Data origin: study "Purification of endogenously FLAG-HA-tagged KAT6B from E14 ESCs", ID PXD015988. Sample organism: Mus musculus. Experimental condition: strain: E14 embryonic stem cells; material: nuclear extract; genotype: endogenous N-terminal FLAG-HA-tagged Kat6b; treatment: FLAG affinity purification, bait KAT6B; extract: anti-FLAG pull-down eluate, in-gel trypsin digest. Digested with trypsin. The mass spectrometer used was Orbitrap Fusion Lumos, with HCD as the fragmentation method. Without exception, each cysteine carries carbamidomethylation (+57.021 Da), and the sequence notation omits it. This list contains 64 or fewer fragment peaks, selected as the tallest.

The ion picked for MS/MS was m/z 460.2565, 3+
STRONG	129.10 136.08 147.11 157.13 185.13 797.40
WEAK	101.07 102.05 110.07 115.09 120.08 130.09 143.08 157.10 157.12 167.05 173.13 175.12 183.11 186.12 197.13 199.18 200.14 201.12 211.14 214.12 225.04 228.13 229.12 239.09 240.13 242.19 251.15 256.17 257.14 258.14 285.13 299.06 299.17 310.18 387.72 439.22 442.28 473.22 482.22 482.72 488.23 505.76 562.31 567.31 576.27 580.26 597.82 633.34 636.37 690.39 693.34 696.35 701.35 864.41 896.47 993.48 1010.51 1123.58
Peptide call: LAALNVTEKEYK
Reliability: 99%
Formula: C62H103N15O20
Calculated mass: 1377.7504 Da
Precursor error: -2.0 ppm
Intensity explained: 77%
From protein: Small subunit processome component 20 homolog (Utp20, Q5XG71)
Taxon: Mus musculus
Precursor neutral mass: 1377.748 Da
Residues whose order the peaks leave open: none
Annotated peaks:
- 102.05: imm. E
- 115.09: int AA-28
- 129.10: y1-18
- 130.09: y1-17
- 136.08: imm. Y
- 143.08: int AA
- 147.11: y1
- 157.13: a2
- 173.13: int VT-28
- 183.11: int VT-18
- 185.13: b2
- 186.12: int NV-28
- 200.14: int LN-28
- 201.12: int VT
- 214.12: int NV
- 228.13: int LN
- 240.13: int EK-18
- 256.17: b3
- 258.14: int EK
- 299.17: int ALN
- 310.18: y2
- 439.22: y3
- 488.23: int TEKE
- 505.76: y8^2
- 562.31: y9^2
- 567.31: y4
- 597.82: y10^2
- 633.34: y11^2
- 696.35: y5
- 797.40: y6
- 896.47: y7
- 993.48: y8-17
- 1010.51: y8